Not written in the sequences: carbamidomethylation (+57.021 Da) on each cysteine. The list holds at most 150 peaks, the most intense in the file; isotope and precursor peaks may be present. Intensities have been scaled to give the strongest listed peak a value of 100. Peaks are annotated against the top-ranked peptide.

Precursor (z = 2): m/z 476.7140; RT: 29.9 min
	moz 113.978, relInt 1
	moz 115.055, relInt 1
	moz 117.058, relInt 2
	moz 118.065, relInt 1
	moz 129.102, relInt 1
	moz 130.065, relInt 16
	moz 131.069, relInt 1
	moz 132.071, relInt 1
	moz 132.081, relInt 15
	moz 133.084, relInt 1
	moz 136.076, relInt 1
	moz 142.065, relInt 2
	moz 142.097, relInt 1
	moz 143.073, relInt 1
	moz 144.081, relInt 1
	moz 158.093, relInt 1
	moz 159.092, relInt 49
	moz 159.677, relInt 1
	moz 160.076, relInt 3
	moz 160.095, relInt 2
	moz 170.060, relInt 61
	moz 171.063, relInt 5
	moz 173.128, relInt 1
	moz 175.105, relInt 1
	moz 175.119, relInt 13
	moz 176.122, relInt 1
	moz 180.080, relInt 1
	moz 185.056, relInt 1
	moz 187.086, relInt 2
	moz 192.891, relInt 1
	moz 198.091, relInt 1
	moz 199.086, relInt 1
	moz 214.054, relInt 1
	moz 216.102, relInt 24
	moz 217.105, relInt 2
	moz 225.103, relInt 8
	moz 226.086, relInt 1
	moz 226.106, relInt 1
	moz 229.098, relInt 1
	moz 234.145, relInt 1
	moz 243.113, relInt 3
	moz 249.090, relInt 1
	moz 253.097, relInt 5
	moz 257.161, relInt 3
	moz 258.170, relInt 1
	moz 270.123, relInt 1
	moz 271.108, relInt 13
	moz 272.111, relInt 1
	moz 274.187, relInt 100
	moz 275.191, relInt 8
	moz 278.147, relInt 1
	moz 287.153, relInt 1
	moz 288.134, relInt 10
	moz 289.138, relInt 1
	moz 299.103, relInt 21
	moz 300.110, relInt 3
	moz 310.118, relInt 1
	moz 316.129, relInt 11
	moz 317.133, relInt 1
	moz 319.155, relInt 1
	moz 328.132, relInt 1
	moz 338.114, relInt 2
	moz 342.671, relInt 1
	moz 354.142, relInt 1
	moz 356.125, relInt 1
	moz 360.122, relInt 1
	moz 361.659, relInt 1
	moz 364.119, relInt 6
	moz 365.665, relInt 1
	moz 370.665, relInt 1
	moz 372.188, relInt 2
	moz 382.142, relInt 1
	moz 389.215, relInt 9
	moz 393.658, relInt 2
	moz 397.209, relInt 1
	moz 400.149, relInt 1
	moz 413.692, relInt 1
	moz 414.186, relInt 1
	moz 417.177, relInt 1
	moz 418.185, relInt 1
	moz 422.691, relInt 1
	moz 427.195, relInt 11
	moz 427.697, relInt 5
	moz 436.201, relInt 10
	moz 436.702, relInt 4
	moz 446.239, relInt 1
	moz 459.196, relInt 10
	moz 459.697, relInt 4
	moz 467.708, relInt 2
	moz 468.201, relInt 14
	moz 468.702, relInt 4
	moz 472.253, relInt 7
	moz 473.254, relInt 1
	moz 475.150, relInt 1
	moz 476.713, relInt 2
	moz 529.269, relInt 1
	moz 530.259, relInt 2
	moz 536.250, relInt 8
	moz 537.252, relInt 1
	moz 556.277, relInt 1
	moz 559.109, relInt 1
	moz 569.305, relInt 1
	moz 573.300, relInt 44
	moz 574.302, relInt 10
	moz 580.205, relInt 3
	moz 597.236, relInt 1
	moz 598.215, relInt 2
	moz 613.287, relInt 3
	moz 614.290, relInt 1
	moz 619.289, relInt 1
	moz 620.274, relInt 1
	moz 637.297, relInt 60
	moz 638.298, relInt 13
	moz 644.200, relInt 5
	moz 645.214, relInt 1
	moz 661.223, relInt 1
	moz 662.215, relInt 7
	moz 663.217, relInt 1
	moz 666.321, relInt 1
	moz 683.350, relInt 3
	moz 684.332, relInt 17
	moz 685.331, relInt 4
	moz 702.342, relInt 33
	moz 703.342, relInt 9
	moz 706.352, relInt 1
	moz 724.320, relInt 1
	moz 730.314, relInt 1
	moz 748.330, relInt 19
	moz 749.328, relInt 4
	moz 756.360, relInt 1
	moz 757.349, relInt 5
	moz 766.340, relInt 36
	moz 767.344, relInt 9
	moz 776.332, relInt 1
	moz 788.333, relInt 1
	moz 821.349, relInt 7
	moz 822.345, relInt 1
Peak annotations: y1-NH3 158.093, Imm-W 159.092, Imm-W+i 160.095, y1 175.119, y1+i 176.122, internal TM[+15.9949] 249.090, y2-NH3 257.161, y2 274.187, y2+i 275.191, y5-CH4SO²⁺ 287.153, a2 288.134, a2+i 289.138, b2 316.129, b2+i 317.133, y5²⁺ 319.155, internal TM[+15.9949]D 364.119, y3-NH3 372.188, y3 389.215, b3 417.177, prec-H2O²⁺ 467.708, prec-NH3²⁺ 468.201, prec-NH3²⁺+i 468.702, y4-CH4SO 472.253, y4-CH4SO+i 473.254, prec²⁺ 476.713, y4 536.250, y4+i 537.252, y5-CH4SO 573.300, y5-CH4SO+i 574.302, y5-H2O 619.289, y5-NH3 620.274, y5 637.297, y5+i 638.298, b5-H2O 661.223, y6-CH4SO 702.342, y6-CH4SO+i 703.342, y6-H2O 748.330, y6-H2O+i 749.328, y6 766.340, y6+i 767.344
Candidate: WETM[+15.9949]DVR [99%]
Molecular formula: C40H61N11O14S | Theoretical neutral mass: 951.4120 Da | Precursor mass error: +1.5 ppm | Matched intensity: 59% | Precursor neutral mass: 951.413 Da

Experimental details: The sample originates from Homo sapiens. Proteins were cut into peptides with trypsin. Fragmentation was done with HCD.